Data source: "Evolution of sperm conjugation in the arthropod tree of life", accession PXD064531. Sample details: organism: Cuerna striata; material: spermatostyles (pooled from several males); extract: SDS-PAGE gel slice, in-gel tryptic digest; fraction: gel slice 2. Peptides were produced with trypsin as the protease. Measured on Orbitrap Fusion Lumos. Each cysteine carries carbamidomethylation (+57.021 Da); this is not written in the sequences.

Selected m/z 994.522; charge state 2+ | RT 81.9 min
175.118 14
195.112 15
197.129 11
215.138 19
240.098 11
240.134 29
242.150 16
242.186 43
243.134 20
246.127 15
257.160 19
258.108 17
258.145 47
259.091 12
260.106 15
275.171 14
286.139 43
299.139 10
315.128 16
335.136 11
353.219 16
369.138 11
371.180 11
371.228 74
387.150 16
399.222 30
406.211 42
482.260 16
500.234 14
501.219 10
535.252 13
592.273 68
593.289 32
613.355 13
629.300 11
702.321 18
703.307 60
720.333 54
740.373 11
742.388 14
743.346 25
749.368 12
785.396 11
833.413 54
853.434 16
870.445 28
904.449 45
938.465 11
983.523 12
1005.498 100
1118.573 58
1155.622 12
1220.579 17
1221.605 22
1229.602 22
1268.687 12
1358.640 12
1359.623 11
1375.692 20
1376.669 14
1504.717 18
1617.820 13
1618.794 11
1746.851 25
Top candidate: LKELEEQITALQGEMQK (prob. 99%)
Calculated mass: 1987.0296 Da | Explained intensity: 75% | Bonds covered: 14 of 16 | Precursor neutral mass: 1987.029 Da | Residues whose order the peaks leave open: L1-K2, Q16-K17
Annotated peaks: 1005.498 [y9]; 371.228 [b3]; 592.273 [y5]; 703.307 [y6-NH3]; 1118.573 [y10]; 720.333 [y6]; 833.413 [y7]; 258.145 [y2-NH3]; 904.449 [y8]; 242.186 [b2]; 406.211 [y3]; 870.445 [b7]; 1746.851 [y15]; 1229.602 [y11-NH3]; 1375.692 [y12]; 243.134 [int(EL)]; 215.138 [int(IT)]; 257.160 [y2-H2O]; 1504.717 [y13]; 702.321 [y6-H2O]; 258.108 [int(EQ)]; 353.219 [b3-H2O]; 853.434 [b7-NH3]; 387.150 [int(EEQ)]; 242.150 [int(QI)]; 315.128 [int(QGE)]; 260.106 [int(MQ)]; 275.171 [y2]; 742.388 [b6]; 500.234 [int(LEEQ)]; 535.252 [y4]; 613.355 [b5]; 1617.820 [y14]; 1268.687 [b11]; 1155.622 [b10]; 1358.640 [y12-NH3]; 983.523 [b8]; 259.091 [int(EE)]; 369.138 [int(EEQ-H2O)]; 197.129 [int(IT-H2O)]; 240.098 [int(EQ-H2O)]; 501.219 [int(ELEE)]